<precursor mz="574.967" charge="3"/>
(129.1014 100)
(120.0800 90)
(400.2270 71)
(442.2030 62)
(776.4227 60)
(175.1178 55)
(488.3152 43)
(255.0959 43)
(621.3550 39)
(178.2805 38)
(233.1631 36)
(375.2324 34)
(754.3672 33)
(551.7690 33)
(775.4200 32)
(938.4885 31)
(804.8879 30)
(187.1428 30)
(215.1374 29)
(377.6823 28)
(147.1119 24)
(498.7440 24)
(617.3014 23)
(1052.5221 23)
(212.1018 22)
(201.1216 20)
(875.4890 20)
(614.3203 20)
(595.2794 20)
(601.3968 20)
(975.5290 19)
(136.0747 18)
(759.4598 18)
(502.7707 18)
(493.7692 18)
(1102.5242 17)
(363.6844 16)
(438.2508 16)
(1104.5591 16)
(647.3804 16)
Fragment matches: 120.0800 is Imm-F; 175.1178 is y1; 377.6823 is b6++; 400.2270 is y3; 442.2030 is b7++; 498.7440 is b8++; 614.3203 is y5; 617.3014 is b5
Ranked matches:
1. SRFPEHELIVDPQR, 99%
Molecular formula: C76H119N23O23
Explained intensity: 29%
Bonds covered: 7 of 13
From protein: Hypoxia up-regulated protein 1 (Hyou1, Q9JKR6)
Position in protein: 118-131
Species: Mus musculus
Stretches of unproven order: S1-E5, V10-D11, P12-Q13

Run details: The sample analysed here came from Mus musculus. The proteins underwent trypsin digestion. Fragmentation by HCD; spectra measured on LTQ Orbitrap Elite.